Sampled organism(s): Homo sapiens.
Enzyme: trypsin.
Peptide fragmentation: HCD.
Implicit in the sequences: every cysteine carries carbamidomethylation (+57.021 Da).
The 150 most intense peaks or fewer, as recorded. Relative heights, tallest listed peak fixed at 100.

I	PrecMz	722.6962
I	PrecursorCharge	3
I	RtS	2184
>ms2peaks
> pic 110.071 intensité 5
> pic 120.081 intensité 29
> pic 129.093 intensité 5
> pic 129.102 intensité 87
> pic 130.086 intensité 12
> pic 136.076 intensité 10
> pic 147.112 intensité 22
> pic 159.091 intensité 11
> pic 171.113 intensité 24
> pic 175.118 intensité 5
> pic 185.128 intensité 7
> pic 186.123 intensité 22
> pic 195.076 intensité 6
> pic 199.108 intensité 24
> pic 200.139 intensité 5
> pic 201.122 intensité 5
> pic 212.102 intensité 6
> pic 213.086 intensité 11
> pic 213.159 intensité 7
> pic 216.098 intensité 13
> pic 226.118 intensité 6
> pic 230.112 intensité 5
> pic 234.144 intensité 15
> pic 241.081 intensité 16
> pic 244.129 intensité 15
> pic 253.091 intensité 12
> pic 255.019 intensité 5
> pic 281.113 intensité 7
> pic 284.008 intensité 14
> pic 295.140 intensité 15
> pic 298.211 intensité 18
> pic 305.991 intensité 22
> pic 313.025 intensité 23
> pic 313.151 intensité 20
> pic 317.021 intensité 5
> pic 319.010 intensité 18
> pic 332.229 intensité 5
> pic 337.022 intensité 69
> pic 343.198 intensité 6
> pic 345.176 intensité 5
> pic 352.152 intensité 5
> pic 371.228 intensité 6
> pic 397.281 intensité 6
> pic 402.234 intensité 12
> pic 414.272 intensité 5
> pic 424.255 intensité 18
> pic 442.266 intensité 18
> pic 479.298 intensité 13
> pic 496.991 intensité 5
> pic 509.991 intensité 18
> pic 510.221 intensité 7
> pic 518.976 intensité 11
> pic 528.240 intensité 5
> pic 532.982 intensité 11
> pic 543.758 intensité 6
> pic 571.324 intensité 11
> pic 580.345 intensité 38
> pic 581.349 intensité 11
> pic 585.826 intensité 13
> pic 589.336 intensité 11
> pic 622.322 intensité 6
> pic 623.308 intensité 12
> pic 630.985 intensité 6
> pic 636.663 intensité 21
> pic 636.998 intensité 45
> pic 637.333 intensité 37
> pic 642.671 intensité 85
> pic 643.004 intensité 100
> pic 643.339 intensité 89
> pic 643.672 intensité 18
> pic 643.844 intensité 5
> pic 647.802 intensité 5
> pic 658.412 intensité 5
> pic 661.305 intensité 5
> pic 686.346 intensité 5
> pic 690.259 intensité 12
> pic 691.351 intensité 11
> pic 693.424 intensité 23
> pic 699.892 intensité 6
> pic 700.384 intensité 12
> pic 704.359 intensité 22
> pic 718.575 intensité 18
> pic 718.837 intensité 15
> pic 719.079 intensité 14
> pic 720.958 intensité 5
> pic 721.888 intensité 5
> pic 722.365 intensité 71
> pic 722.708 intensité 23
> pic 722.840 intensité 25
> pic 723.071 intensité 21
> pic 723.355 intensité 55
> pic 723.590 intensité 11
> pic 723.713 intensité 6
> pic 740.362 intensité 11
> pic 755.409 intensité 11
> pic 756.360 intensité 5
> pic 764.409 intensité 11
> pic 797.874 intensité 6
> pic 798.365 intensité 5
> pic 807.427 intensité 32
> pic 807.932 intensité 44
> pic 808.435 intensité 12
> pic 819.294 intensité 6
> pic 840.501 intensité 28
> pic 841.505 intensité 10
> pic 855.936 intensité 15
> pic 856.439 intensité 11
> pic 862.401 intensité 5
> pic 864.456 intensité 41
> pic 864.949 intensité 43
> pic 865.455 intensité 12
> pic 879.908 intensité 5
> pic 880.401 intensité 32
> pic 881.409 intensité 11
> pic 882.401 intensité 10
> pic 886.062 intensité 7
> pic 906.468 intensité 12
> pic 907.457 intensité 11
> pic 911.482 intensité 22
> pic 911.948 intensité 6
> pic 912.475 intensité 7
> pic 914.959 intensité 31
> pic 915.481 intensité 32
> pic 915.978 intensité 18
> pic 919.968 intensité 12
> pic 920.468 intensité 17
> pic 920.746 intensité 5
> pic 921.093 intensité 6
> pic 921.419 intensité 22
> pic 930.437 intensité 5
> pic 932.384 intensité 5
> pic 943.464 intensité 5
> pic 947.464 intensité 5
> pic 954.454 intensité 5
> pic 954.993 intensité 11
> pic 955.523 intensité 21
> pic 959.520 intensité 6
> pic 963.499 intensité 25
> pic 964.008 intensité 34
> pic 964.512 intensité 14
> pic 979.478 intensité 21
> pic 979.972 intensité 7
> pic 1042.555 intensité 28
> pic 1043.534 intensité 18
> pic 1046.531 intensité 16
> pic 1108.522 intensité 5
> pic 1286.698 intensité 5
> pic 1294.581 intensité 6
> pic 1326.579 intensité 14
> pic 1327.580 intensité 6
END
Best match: [Gln->pyro-Glu]-QEPTNSQIDKSDFITFGKK - firm
Formula: C96H148N24O33 | Cleavages seen: 13 of 18 | Order not shown by the fragments: Q1-E2, P3-T4, S6-Q7, I8-D9, G17-K18
Fragment ions: immonium F (120.08); y1-18 (129.10); y1-17 (130.09); y1 (147.11); a2 (213.09); b2 (241.08); int PTN-18 (295.14); int PTN (313.15); y3 (332.23); y4 (479.30); int PTNSQ (528.24); y5 (580.35); y5 isotope (581.35); y10^2 (585.83); y17^3 (642.67); y17^3 isotope (643.00); y17^3 2nd isotope (643.34); y17^3 3rd isotope (643.67); y6 (693.42); y12^2 (699.89); y13-17^2 (755.41); y14^2 (807.43); y14^2 isotope (807.93); y14^2 2nd isotope (808.44); y7 (840.50); y7 isotope (841.51); y15-17^2 (855.94); y15-17^2 isotope (856.44); y15^2 (864.46); y16-17^2 (906.47); y17-17^2 (954.99); y8 (955.52); y17^2 (963.50); y17^2 isotope (964.01); y17^2 2nd isotope (964.51); y9 (1042.56); b12 (1326.58); b12 isotope (1327.58)